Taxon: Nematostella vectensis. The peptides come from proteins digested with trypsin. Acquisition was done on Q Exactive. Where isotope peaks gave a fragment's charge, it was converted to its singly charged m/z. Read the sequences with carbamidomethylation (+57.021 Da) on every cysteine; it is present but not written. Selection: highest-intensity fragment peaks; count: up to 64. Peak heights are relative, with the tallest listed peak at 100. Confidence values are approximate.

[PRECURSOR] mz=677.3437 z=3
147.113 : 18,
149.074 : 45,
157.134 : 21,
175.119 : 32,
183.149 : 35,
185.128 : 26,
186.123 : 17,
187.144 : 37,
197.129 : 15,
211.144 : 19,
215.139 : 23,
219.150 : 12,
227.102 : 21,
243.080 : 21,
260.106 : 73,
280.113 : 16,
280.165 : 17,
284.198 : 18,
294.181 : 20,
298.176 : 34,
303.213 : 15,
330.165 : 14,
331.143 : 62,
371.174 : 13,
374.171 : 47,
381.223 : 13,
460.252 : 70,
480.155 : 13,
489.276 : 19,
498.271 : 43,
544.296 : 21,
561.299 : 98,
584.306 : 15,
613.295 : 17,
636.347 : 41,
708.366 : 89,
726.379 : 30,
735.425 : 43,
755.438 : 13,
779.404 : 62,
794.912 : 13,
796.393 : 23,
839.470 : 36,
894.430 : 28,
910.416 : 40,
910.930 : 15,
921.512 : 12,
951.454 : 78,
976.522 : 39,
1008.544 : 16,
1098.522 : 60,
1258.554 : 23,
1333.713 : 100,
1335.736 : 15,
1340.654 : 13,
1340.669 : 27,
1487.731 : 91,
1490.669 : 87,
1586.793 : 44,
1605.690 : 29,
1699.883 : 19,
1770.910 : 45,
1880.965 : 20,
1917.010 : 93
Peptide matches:
1. MQAIVFSNYHLIDGFFK [99%]
Modified residues: none; Molecular formula: C97H140N22O24S; Calculated monoisotopic mass: 2029.0132 Da; Precursor error: -1.9 ppm; Share of listed intensity explained: 36%; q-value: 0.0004; Protein match: Golgi apparatus protein 1 (NEMVEDRAFT_v1g81294, A7RHA9); Protein positions: 115-131; Stretches of unproven order: M1-Q2, S7-Y9, G14-F15
Assignments: 561.30 (y9-H2O++), 1487.73 (y12), 708.37 (y6-H2O), 260.11 (b2), 331.14 (b3), 1770.91 (y15), 1586.79 (y13), 498.27 (y4), 976.52 (y8), 839.47 (y7), 726.38 (y6), 1340.67 (y11), 243.08 (b2-NH3), 294.18 (y2), 1880.97 (y16-H2O), 1699.88 (y14), 147.11 (y1), 284.20 (int. AIV), 613.30 (y5)